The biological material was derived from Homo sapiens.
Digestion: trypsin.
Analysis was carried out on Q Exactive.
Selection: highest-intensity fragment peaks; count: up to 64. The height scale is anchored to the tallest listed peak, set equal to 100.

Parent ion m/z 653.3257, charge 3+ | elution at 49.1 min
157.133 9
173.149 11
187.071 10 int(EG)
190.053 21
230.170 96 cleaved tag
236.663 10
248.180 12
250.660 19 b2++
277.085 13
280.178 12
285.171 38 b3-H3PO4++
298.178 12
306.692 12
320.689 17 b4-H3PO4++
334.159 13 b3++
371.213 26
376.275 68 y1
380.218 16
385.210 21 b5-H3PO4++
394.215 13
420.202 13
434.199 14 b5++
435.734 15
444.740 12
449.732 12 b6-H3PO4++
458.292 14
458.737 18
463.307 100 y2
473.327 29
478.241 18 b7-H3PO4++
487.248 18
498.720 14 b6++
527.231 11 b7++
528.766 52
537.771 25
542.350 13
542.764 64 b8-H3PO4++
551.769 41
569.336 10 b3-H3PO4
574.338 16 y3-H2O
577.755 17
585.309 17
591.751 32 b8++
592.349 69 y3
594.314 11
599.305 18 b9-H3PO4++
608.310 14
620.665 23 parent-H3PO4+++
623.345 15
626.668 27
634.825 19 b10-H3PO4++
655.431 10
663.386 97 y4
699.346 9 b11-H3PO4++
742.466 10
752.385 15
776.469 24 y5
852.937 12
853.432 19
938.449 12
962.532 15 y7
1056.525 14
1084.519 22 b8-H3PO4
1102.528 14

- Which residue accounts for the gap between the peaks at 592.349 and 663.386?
  The step is 71.037; alanine (A) has residue mass 71.037 and matches it.

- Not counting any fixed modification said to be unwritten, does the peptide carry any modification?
  Yes, list a TMT 6/10/11-plex tag on the N-terminus, phosphorylation on S3 and a TMT 6/10/11-plex tag on K13.

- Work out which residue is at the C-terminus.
  Lysine, symbol K.

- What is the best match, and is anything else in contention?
  (+229.16)-NRS(+79.97)AEEGELAESK(+229.16)
Match confidence: confident

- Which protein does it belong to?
  182 kDa tankyrase-1-binding protein (TNKS1BP1, Q9C0C2), residues 1664 to 1676.

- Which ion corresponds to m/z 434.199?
  The signal at m/z 434.199 corresponds to b5++, namely the first 5 residues (NRSAE), charge 2+.